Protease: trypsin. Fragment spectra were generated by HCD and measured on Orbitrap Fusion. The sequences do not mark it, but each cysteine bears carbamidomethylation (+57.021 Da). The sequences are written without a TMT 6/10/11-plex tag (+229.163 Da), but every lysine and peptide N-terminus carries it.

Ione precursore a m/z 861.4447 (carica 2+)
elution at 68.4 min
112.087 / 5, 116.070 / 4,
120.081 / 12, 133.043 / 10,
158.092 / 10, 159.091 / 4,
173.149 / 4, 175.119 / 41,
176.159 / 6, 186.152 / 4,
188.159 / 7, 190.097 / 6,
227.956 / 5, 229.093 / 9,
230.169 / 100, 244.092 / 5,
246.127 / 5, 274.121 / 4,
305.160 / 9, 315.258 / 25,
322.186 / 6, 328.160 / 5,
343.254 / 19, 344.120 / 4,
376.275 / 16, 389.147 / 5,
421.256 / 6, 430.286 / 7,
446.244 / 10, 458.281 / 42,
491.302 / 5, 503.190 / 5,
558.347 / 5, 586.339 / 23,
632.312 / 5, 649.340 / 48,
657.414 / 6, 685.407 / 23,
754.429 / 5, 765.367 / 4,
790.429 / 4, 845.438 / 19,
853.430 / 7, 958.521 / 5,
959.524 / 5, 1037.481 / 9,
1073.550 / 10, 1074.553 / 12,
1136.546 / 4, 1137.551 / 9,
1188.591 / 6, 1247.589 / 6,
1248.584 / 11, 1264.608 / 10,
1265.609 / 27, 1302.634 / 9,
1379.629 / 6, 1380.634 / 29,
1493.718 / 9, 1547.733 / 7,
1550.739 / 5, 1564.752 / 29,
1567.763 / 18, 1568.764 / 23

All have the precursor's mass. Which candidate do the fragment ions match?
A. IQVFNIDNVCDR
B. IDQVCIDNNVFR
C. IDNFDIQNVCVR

B
Matched b and y fragment ions: 3 for A, 15 for B and 5 for C.

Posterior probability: 0.99
Annotation:
m/z 112.087: Imm-R-NH3
m/z 120.081: Imm-F
m/z 133.043: Imm-C(cam)
m/z 158.092: y1-NH3
m/z 175.119: y1
m/z 229.093: internal NN
m/z 230.169: tag ion
m/z 244.092: internal DQ
m/z 246.127: internal CI-CO
m/z 274.121: internal CI
m/z 305.160: y2-NH3
m/z 315.258: a1
m/z 322.186: y2
m/z 328.160: internal NNV
m/z 343.254: b1
m/z 344.120: internal DNN
m/z 389.147: internal CID
m/z 421.256: y3
m/z 430.286: a2
m/z 458.281: b2
m/z 503.190: internal DQVC
m/z 558.347: a3
m/z 586.339: b3
m/z 632.312: y5-NH3
m/z 649.340: y5
m/z 657.414: a4
m/z 685.407: b4
m/z 845.438: b5
m/z 958.521: b6
m/z 959.524: b6 M+1
m/z 1037.481: y8
m/z 1073.550: b7
m/z 1074.553: b7 M+1
m/z 1136.546: y9
m/z 1247.589: y10-NH3
m/z 1264.608: y10
m/z 1379.629: y11